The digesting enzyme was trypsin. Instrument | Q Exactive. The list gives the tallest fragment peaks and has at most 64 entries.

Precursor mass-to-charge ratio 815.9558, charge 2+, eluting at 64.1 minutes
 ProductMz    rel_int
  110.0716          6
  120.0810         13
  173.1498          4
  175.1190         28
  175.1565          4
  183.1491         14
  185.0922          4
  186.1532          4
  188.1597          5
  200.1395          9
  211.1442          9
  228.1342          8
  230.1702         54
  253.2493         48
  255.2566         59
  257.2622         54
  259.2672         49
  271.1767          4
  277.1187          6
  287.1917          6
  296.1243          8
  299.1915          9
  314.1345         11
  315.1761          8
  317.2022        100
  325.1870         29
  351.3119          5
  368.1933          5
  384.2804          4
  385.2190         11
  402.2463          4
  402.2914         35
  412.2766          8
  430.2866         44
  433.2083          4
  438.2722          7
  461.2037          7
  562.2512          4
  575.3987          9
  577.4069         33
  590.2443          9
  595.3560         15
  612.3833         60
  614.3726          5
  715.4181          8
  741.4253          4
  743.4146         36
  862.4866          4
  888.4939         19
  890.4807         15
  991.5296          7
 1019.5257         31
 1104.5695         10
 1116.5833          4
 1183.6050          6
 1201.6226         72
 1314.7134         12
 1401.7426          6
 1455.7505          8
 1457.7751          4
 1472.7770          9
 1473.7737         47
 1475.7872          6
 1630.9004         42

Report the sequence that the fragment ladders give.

Precursor at m/z 815.9558 and 2+, hence neutral mass 1629.897 Da.

y series, C-terminal end first, starting from the mass of water plus a proton (19.018):
y1 175.1190: +156.1012 = R
y3 402.2463: +227.1273 = a gap that may be A + R, or L/I + N, or Q + V (this step gives no order)
y5 612.3833: +210.1370 = a gap that may be L/I + P (this step gives no order)
y6 741.4253: +129.0420 = E
y7 888.4939: +147.0686 = F
y9 1104.5695: +216.0756 = a gap that may be C + L/I, or D + T, or E + S (this step gives no order)
y10 1201.6226: +97.0531 = P
y11 1314.7134: +113.0908 = L/I
The gap from the last y ion to the whole peptide (MH+) is 316.19, which corresponds to S with the terminal +229.16

The b series goes from the N-terminus, and its starting value is a proton (1.007):
b1 317.2022: +316.1949 = S with the terminal +229.16
b2 430.2866: +113.0844 = L/I
b4 614.3726: +184.0860 = a gap that may be P + S (this step gives no order)
b5 743.4146: +129.0420 = E
b6 890.4807: +147.0661 = F
b7 1019.5257: +129.0450 = E
b8 1116.5833: +97.0576 = P

Joining the ladders at b 614.3726 and y 1104.5695: 87.03 = S
Joining the ladders at b 1116.5833 and y 402.2463: 113.08 = L/I

The steps fix (tmt)-SLPSEFEPL[227.1273 Da]R, where a mass stands for residues that they leave open. Any L could be I.

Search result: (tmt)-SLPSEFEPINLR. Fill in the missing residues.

227.1273 = NL (calculated 227.127)
The peptide's calculated mass is 1629.893 Da.

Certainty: 0.99
Peak labels: y1 (175.1190), y3 (402.2463), y5 (612.3833), y6 (741.4253), y7 (888.4939), y9 (1104.5695), y10 (1201.6226), y11 (1314.7134), b1 (317.2022), b2 (430.2866), b4 (614.3726), b5 (743.4146), b6 (890.4807), b7 (1019.5257), b8 (1116.5833), y2-NH3 (271.1767), y3-NH3 (385.2190), y5-NH3 (595.3560), y10-H2O (1183.6050), b2-H2O (412.2766), a2 (402.2914), a5 (715.4181), a6 (862.4866), a7 (991.5296), parent (1630.9004), LP-CO internal (183.1491), PS internal (185.0922), IN-CO internal (200.1395), LP internal (211.1442), IN internal (228.1342), EF internal (277.1187), PSE-H2O internal (296.1243), PSE internal (314.1345), PIN internal (325.1870), PINL internal (438.2722), PSEF internal (461.2037), PSEFE internal (590.2443), immonium F (120.0810), whole tag (230.1702)